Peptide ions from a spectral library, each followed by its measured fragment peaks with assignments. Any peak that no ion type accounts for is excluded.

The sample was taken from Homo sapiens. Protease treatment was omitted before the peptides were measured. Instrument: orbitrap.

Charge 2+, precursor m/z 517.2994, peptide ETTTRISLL
(74.061 7) [immonium T]|(84.045 4) [immonium E-H2O]|(86.097 100) [immonium L/I]|(102.056 6) [a(1)]|(132.102 39) [y(1)]|(173.129 7) [IS-CO internal]
(183.113 2) [IS-H2O internal]|(201.124 9) [IS internal]|(203.103 7) [a(2)]|(213.087 8) [b(2)-H2O]|(231.098 4) [b(2)]|(245.186 12) [y(2)]
(571.283 15) [b(5)-H2O]|(589.294 5) [b(5)]|(601.408 5) [y(5)]|(684.359 6) [b(6)-H2O]|(702.463 8) [y(6)]|(771.401 35) [b(7)-H2O]
(789.411 10) [b(7)]|(803.499 35) [y(7)]|(874.500 6) [a(8)]|(884.484 20) [b(8)-H2O]|(902.499 8) [b(8)]|(904.549 3) [y(8)]
Confidence in the match: 99%

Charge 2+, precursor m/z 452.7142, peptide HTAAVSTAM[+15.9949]
(72.082 7) [immonium V]|(74.061 4) [immonium T]|(102.056 4) [y(1)-CH4SO]|(110.072 20) [immonium H]|(166.054 100) [y(1)]|(173.093 12) [y(2)-CH4SO]
(237.091 29) [y(2)]|(239.114 16) [b(2)]|(244.130 1) [TAA internal]|(292.143 2) [b(3)-H2O]|(310.153 5) [b(3)]|(363.179 1) [b(4)-H2O]
(381.189 17) [b(4)]|(462.247 8) [b(5)-H2O]|(480.259 22) [b(5)]|(531.274 2) [y(6)-CH4SO]|(549.278 8) [b(6)-H2O]|(567.288 3) [b(6)]
(650.321 12) [b(7)-H2O]|(668.334 2) [b(7)]|(721.362 8) [b(8)-H2O]
Confidence in the match: 99%

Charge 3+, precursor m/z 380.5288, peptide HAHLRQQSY
(84.045 17) [immonium Q-NH3]|(86.097 16) [immonium L/I]|(110.072 59) [immonium H]|(136.076 100) [immonium Y]|(173.585 4) [b(3)^2]|(181.109 16) [a(2)]
(182.082 38) [y(1)]|(209.104 44) [b(2)]|(269.113 8) [y(2)]|(308.176 5) [b(5)^2]|(328.152 15) [b(3)-H2O]|(346.164 6) [b(3)]
(471.245 3) [b(8)-NH3^2]|(743.404 10) [b(6)]|(843.469 11) [a(7)]|(871.466 24) [b(7)]
Confidence in the match: 99%

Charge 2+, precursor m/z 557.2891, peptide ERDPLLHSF
(84.045 11) [immonium E-H2O]|(86.097 43) [immonium L/I]|(102.056 9) [a(1)]|(110.072 100) [immonium H]|(120.081 38) [immonium F]|(166.087 6) [y(1)]
(185.093 11) [DP-CO internal]|(213.087 12) [DP internal]|(225.099 11) [HS internal]|(251.150 5) [LH internal]|(253.118 7) [y(2)]|(372.169 12) [y(3)-H2O]
(390.178 12) [y(3)]|(401.179 21) [b(3)]|(611.317 13) [b(5)]|(696.404 31) [a(6)]|(724.400 95) [b(6)]|(833.465 3) [a(7)]
(861.457 11) [b(7)]|(948.498 5) [b(8)]
Confidence in the match: 99%

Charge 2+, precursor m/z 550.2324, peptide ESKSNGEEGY
(84.043 12) [immonium E-H2O]|(84.081 17) [immonium K-NH3]|(102.056 29) [a(1)]|(136.076 76) [immonium Y]|(169.061 4) [GE-H2O internal]|(182.082 100) [y(1)]
(187.072 12) [GE internal]|(189.088 2) [a(2)]|(199.072 3) [b(2)-H2O]|(216.135 3) [SK internal]|(217.082 2) [b(2)]|(221.093 3) [y(2)-H2O]
(239.103 67) [y(2)]|(301.116 2) [NGE internal]|(316.113 3) [GEE internal]|(327.165 4) [b(3)-H2O]|(350.134 6) [y(3)-H2O]|(368.144 2) [y(3)]
(414.201 3) [b(4)-H2O]|(528.239 5) [b(5)-H2O]|(585.261 6) [b(6)-H2O]|(603.266 1) [b(6)]|(714.299 6) [b(7)-H2O]|(732.317 4) [b(7)]
(843.342 3) [b(8)-H2O]|(861.355 5) [b(8)]|(883.367 8) [y(8)]|(900.362 2) [b(9)-H2O]|(918.390 4) [b(9)]|(970.410 2) [y(9)]
Confidence in the match: 99%

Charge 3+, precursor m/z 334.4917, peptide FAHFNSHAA
(110.072 35) [immonium H]|(120.081 100) [immonium F]|(161.093 4) [y(2)]|(298.148 5) [y(3)]|(356.171 6) [b(3)]|(392.181 2) [y(7)^2]
(486.212 2) [HFNS internal]|(499.230 2) [y(5)]|(646.295 8) [y(6)]|(704.320 1) [b(6)]|(1001.455 8) [p]
Confidence in the match: 99%